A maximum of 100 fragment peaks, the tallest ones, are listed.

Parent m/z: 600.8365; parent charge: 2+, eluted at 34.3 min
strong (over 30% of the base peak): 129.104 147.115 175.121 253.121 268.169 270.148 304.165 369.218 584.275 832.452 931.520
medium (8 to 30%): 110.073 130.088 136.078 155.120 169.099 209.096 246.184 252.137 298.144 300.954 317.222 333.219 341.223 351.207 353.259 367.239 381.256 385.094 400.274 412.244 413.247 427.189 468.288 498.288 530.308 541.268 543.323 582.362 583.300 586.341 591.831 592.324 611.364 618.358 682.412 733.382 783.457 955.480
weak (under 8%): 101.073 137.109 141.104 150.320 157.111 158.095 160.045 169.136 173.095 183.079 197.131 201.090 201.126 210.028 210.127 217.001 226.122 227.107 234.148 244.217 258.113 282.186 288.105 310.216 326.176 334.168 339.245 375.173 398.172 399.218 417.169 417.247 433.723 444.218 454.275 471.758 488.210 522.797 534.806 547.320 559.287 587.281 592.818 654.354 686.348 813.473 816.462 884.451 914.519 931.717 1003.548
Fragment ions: 129.104 y1-H2O; 130.088 y1-NH3; 147.115 y1; 246.184 y2; 252.137 b2-H2O; 253.121 b2-NH3; 270.148 b2; 317.222 y3; 341.223 a3; 351.207 b3-H2O; 369.218 b3; 417.169 DATE internal; 433.723 b8-H2O^2; 468.288 b4; 530.308 y10^2; 547.320 y5; 591.831 parent-H2O^2; 592.324 parent-NH3^2; 618.358 y6; 654.354 b6; 733.382 y7; 832.452 y8; 884.451 b8; 931.520 y9; 955.480 b9
Likeliest peptide: [+26.0157]-DKVVDATEAVK (0.85)
Monoisotopic mass: 1199.6398 Da; Precursor error: +15.5 ppm; Matched intensity: 39%; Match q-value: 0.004; Neutral mass: 1199.658 Da; Order not fixed by the main ion series: T7-E8

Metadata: Sample conditions: material: bacterial cells; medium: meat simulation medium; time: exponential growth phase. Peptides were produced with trypsin as the protease. The mass spectrometer used was Q Exactive HF-X, with HCD as the fragmentation method.